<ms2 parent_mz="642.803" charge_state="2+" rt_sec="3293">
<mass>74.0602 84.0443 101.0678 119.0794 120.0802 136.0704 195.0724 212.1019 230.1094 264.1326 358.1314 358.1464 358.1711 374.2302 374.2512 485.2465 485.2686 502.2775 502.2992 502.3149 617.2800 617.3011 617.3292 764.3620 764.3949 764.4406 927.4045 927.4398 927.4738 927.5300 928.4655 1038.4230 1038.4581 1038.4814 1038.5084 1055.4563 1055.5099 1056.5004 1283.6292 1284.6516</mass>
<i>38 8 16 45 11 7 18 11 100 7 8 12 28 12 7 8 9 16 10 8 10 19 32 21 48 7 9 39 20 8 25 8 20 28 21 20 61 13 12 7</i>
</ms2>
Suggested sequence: TQQYFDQNLK (firm)
Modified residues: none | Molecular formula: C57H85N15O19 | Theoretical neutral mass: 1283.6146 Da | Bonds covered: 6 of 9 | Source protein: Ribose-phosphate pyrophosphokinase (prs, A5VI17) | Observed mass: 1283.591 Da
Peak assignments: 74.0602 [a1]; 84.0443 [imm(Q-NH3)]; 101.0678 [imm(Q)]; 120.0802 [imm(F)]; 212.1019 [b2-H2O]; 230.1094 [b2]; 358.1314 [int(DQN)]; 358.1711 [b3]; 374.2302 [y3]; 485.2686 [y4-NH3]; 502.2992 [y4]; 617.3292 [y5]; 764.3949 [y6]; 927.4738 [y7]; 1038.4814 [y8-NH3]; 1055.5099 [y8]; 1056.5004 [y8+i]

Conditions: Sample details: organism: Lactobacillus reuteri; strain: ATCC 23272; material: cell pellet; time: 60 h growth; medium: MRS broth, anaerobic. Digested with trypsin. The instrument was TripleTOF 5600.